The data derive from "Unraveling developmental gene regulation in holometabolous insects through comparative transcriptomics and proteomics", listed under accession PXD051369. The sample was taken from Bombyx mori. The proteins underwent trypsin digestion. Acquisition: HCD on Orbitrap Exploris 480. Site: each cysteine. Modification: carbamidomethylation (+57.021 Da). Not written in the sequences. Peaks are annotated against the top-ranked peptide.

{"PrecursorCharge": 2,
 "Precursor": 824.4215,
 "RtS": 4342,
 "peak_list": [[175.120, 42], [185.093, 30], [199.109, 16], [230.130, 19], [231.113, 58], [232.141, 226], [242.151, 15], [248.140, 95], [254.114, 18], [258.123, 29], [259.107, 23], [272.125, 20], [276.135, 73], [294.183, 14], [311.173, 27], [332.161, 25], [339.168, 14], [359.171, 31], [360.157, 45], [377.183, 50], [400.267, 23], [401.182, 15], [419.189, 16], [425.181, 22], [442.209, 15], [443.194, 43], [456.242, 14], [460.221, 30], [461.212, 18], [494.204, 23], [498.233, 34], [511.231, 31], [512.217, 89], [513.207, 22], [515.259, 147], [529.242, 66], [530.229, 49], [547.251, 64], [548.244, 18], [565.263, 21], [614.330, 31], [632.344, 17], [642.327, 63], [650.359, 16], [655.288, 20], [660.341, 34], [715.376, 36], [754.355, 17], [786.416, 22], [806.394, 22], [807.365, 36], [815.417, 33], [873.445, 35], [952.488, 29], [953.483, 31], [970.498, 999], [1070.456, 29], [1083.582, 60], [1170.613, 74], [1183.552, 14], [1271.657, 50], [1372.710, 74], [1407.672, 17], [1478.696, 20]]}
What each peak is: [(970.498, "y10+"), (232.141, "y2+"), (515.259, "y5+"), (248.140, "a2+"), (1170.613, "y12+"), (1372.710, "y14+"), (276.135, "b2+"), (547.251, "b5-H2O+"), (1083.582, "y11+"), (1271.657, "y13+"), (377.183, "b3+"), (360.157, "b3-NH3+"), (175.120, "y1+"), (715.376, "y7+"), (873.445, "y9+"), (498.233, "y5-NH3+"), (660.341, "b6-H2O+"), (815.417, "prec-H2O++"), (359.171, "b3-H2O+"), (614.330, "y6+"), (953.483, "y10-H2O+ M+1"), (460.221, "b4-H2O+"), (185.093, "int(PS)"), (258.123, "b2-H2O+"), (952.488, "y10-H2O+"), (259.107, "b2-NH3+"), (786.416, "y8+"), (565.263, "b5+"), (401.182, "y4-NH3+")]
Best hit: QFTTSIPSATVPAN(deam)GR
Confidence: confident, 98%
Modified residues: deamidation on N14
Chemical formula: C71H114N20O25
Neutral mass: 1646.828 Da
Order not shown by the fragments: Q1-F2, P12-N14